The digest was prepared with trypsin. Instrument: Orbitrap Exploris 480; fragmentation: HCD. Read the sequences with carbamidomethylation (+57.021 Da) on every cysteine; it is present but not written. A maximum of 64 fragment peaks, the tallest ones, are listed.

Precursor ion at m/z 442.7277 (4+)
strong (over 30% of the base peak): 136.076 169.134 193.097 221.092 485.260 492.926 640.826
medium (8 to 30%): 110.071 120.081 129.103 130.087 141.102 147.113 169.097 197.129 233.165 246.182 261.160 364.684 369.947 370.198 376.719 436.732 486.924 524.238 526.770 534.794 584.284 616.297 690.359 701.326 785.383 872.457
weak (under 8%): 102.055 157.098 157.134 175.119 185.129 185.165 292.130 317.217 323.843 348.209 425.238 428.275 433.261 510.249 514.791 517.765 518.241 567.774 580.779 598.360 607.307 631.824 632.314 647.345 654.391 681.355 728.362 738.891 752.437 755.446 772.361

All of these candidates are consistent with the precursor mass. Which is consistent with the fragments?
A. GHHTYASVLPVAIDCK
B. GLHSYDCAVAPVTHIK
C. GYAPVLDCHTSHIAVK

Answer: C
b and y ions matched in the spectrum: 1 for A, 1 for B and 13 for C.

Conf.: high
Annotated peaks: 110.07: Imm-H | 129.10: y(1)-18 | 130.09: y(1)-17 | 136.08: Imm-Y | 141.10: int AP-28 | 147.11: y(1) | 157.13: int IA-28 | 169.10: int AP | 169.13: int PV-28 | 185.13: int IA | 193.10: a(2) | 197.13: int PV | 221.09: b(2) | 246.18: y(2) | 292.13: b(3) | 317.22: y(3) | 369.95: y(13)^4+ | 370.20: y(13)^4+ M+1 | 425.24: int PVLD | 492.93: y(13)^3+ | 517.77: y(9)-18^2+ | 526.77: y(9)^2+ | 584.28: y(10)^2+ | 631.82: y(11)-18^2+ | 632.31: y(11)-17^2+ | 640.83: y(11)^2+ | 654.39: y(6) | 681.36: y(12)-18^2+ | 690.36: y(12)^2+ | 738.89: y(13)^2+ | 755.45: y(7)